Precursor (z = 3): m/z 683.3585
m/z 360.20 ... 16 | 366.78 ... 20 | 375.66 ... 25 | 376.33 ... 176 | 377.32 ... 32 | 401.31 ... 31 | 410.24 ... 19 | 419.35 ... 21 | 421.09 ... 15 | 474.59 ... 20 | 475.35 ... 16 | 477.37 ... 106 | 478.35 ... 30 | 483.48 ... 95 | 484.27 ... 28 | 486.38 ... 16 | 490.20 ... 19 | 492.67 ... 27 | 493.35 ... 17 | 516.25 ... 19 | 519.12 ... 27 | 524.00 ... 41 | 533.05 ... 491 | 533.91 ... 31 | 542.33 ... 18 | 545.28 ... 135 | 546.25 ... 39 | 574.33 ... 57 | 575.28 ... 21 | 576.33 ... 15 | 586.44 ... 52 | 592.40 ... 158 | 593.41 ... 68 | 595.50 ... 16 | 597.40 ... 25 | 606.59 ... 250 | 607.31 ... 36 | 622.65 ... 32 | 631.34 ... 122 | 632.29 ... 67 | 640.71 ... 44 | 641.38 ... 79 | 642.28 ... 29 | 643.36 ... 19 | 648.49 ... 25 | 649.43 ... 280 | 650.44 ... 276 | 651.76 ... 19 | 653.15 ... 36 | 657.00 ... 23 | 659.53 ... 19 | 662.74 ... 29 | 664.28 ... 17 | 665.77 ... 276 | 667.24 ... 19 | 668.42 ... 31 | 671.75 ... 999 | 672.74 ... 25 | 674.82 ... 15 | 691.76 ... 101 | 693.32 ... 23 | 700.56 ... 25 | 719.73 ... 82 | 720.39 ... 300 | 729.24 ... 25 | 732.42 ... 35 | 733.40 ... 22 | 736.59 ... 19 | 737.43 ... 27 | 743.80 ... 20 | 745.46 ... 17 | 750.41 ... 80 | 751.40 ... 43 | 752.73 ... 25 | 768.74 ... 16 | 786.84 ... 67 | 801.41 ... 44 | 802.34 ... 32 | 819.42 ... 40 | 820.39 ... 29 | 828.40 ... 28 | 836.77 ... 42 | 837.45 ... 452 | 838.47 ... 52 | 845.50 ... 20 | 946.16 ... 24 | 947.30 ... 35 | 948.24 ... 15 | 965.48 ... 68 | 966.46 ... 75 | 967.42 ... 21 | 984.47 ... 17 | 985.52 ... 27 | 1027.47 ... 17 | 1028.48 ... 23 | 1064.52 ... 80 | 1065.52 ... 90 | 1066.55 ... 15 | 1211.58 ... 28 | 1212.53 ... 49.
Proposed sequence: (tmt)-GEEPPPEVFSTGDTK(tmt) [near certain]
Chemical formula: C85[13C]8H144N18[15N]2O31; Theoretical neutral mass: 2047.0515 Da; Precursor mass error: +1.0 ppm; Taxon: Homo sapiens; Neutral mass: 2047.054 Da
Peak identities:
ion	m/z
y1	376.33
y1 M+1	377.32
y2	477.37
y2 M+1	478.35
b7(2+)	483.48
b8(2+)	533.05
b3	545.28
b3 M+1	546.25
y3-H2O	574.33
y3	592.40
y3 M+1	593.41
b9(2+) or y9(2+)	606.59
y4-H2O	631.34
y4-H2O M+1	632.29
y4	649.43
b12-H2O(2+)	719.73
y5-H2O	732.42
y5	750.41
y5 M+1	751.40
y6	837.45
y6 M+1	838.47
b7	965.48
b8	1064.52
b9	1211.58

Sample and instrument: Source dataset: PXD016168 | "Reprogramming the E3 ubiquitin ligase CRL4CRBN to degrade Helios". Species: Homo sapiens. Sample conditions: run type: fraction series; strain: Jurkat; material: cells; health: T-cell acute lymphoblastic leukemia cell line; time: 4 hours; tmt channels: vehicle (DMSO) x3, ALV1 1 µM, ALV2 1 µM; fraction: 6. Peptides were produced with trypsin as the protease. The peptide ions were fragmented by CID; the mass spectrometer was Orbitrap Fusion Lumos. Fragment m/z values are accurate only to about 0.5.